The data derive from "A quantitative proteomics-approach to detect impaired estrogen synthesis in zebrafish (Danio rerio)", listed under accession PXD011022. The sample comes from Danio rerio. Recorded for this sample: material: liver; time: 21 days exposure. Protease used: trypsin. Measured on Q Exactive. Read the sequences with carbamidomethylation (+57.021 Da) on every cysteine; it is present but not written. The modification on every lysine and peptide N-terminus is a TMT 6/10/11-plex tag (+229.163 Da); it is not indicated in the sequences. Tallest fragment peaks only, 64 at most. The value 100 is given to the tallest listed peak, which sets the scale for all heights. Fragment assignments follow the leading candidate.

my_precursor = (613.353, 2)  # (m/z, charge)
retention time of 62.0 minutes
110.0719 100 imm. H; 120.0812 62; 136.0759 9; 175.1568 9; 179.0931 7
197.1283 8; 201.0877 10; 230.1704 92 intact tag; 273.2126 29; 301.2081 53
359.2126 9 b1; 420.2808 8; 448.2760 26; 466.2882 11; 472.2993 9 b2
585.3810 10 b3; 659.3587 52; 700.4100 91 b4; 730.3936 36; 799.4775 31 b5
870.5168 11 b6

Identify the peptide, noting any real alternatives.
ELIDVAHSL
Estimated confidence: 99%
Lower-ranked matches: none close